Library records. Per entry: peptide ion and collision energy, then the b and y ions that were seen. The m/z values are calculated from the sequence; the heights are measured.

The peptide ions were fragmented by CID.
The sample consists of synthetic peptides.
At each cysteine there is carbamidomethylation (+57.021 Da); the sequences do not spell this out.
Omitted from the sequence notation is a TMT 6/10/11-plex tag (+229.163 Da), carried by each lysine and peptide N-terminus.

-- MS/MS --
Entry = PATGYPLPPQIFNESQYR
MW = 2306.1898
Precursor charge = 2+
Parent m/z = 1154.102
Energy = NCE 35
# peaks
#1 338.1823 | 2% [y2]
#2 398.2601 | 4% [b2]
#3 466.2408 | 2% [y3]
#4 499.3078 | 13% [b3]
#5 553.2729 | 13% [y4]
#6 556.3292 | 37% [b4]
#7 641.3148 | 1% [y10^2]
#8 682.3155 | 8% [y5]
#9 689.8411 | 10% [y11^2]
#10 719.3926 | 84% [b5]
#11 746.3832 | 1% [y12^2]
#12 794.9095 | 11% [y13^2]
#13 796.3584 | 2% [y6]
#14 816.4453 | 19% [b6]
#15 876.4412 | 13% [y14^2]
#16 929.5294 | 100% [b7]
#17 943.4268 | 5% [y7]
#18 990.9943 | 3% [y17^2]
#19 1026.5822 | 6% [b8]
#20 1056.5109 | 2% [y8]
#21 1123.6349 | 8% [b9]
#22 1251.6935 | 5% [b10]
#23 1281.6222 | 7% [y10]
#24 1364.7776 | 18% [b11]
#25 1378.6750 | 28% [y11]
#26 1491.7590 | 3% [y12]
#27 1511.8459 | 3% [b12]
#28 1588.8118 | 24% [y13]
#29 1625.8889 | 3% [b13]
#30 1751.8751 | 4% [y14]
#31 1754.9315 | 8% [b14]
#32 1808.8966 | 5% [y15]
#33 1909.9443 | 5% [y16]
#34 1970.0221 | 1% [b16]

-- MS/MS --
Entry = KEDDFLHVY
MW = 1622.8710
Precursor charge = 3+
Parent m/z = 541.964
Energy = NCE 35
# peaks
#1 182.0812 | 4% [y1]
#2 281.1496 | 12% [y2]
#3 416.2525 | 15% [b3^2]
#4 418.2085 | 8% [y3]
#5 473.7659 | 27% [b4^2]
#6 547.3001 | 8% [b5^2]
#7 603.8422 | 92% [b6^2]
#8 672.3716 | 100% [b7^2]

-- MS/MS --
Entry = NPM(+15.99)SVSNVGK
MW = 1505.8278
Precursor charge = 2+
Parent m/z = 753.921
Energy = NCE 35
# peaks
#1 344.2131 | 100% [b1]
#2 367.2239 | 2% [y5^2]
#3 376.2757 | 25% [y1]
#4 433.2972 | 60% [y2]
#5 441.2659 | 6% [b2]
#6 460.2741 | 3% [y7^2]
#7 532.3656 | 18% [y3]
#8 533.7919 | 6% [y8^2]
#9 582.3182 | 30% [y9^2]
#10 588.3013 | 11% [b3]
#11 646.4086 | 25% [y4]
#12 675.3333 | 19% [b4]
#13 733.4406 | 85% [y5]
#14 774.4017 | 18% [b5]
#15 832.5090 | 20% [y6]
#16 861.4338 | 9% [b6]
#17 919.5410 | 27% [y7]
#18 975.4767 | 14% [b7]
#19 1066.5764 | 6% [y8]
#20 1074.5452 | 24% [b8]
#21 1131.5665 | 9% [b9]
#22 1163.6292 | 85% [y9]

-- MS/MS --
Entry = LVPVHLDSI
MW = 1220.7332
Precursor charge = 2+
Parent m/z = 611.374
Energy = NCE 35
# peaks
#1 219.1339 | 2% [y2]
#2 343.2543 | 5% [b1]
#3 388.2550 | 48% [b5^2]
#4 442.3227 | 16% [b2]
#5 444.7971 | 21% [b6^2]
#6 447.2449 | 5% [y4]
#7 502.3105 | 100% [b7^2]
#8 539.3754 | 2% [b3]
#9 545.8265 | 69% [b8^2]
#10 584.3038 | 17% [y5]
#11 638.4438 | 41% [b4]
#12 775.5027 | 20% [b5]
#13 780.4250 | 11% [y7]
#14 879.4935 | 3% [y8]
#15 1003.6138 | 3% [b7]

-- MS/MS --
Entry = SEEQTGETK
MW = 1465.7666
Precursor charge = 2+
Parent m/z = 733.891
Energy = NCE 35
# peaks
#1 317.2022 | 17% [b1]
#2 376.2757 | 33% [y1]
#3 446.2448 | 55% [b2]
#4 446.7505 | 13% [y6^2]
#5 477.3234 | 83% [y2]
#6 511.2718 | 1% [y7^2]
#7 575.2874 | 77% [b3]
#8 575.7931 | 22% [y8^2]
#9 606.3660 | 21% [y3]
#10 663.3875 | 75% [y4]
#11 703.3460 | 100% [b4]
#12 764.4351 | 56% [y5]
#13 804.3937 | 31% [b5]
#14 861.4152 | 20% [b6]
#15 892.4937 | 47% [y6]
#16 990.4578 | 75% [b7]
#17 1021.5363 | 42% [y7]
#18 1091.5054 | 21% [b8]
#19 1150.5789 | 18% [y8]